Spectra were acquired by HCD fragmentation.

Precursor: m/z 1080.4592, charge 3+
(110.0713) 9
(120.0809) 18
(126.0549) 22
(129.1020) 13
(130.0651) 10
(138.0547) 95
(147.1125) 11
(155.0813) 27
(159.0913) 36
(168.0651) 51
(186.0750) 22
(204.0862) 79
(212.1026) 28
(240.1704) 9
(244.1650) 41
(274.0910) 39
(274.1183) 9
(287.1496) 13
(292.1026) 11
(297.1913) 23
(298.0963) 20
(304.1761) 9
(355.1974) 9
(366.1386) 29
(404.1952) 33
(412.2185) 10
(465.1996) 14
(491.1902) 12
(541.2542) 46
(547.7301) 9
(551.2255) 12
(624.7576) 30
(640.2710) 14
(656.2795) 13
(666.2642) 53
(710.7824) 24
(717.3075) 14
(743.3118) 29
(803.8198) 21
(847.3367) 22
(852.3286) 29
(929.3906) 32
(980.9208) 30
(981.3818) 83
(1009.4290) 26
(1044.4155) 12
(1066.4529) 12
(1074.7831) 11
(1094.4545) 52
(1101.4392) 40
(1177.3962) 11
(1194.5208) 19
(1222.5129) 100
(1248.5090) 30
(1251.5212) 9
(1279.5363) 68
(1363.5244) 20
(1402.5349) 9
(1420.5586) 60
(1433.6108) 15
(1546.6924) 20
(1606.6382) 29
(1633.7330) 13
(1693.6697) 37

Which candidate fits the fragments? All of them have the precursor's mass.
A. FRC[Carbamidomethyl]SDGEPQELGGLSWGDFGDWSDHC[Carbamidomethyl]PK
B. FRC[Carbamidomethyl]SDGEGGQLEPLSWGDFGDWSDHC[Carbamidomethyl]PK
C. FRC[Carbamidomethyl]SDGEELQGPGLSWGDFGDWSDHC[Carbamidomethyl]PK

Option C.

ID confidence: 0.99
Peak annotations: y1 (147.1125); y2 (244.1650); y3 (404.1952); y4 (541.2542); y5 (656.2795); y6 (743.3118); y7 (929.3906); y7++ (465.1996); y8 (1044.4155); y9 (1101.4392); y9++ (551.2255); y10 (1248.5090); y10++ (624.7576); y11 (1363.5244); y12 (1420.5586); y12++ (710.7824); y13 (1606.6382); y13++ (803.8198); y14 (1693.6697); y14++ (847.3367); y17++ (980.9208); y18++ (1009.4290); y21++ (1194.5208); b2 (304.1761); b5 (666.2642); b7 (852.3286); b8++ (491.1902); b9 (1094.4545); b9++ (547.7301); b10 (1222.5129); b11 (1279.5363); b11++ (640.2710); b13 (1433.6108); b13++ (717.3075); b14 (1546.6924); b15 (1633.7330); y1-H2O (129.1020); y12-H2O (1402.5349); b2-NH3 (287.1496); a9 (1066.4529); p-NH3+++ (1074.7831); GP internal (155.0813); GPG internal (212.1026); SW internal (274.1183); HC[Carbamidomethyl] internal (298.0963); PGLS internal (355.1974); Imm-H (110.0713); Imm-F (120.0809); Imm-W (159.0913)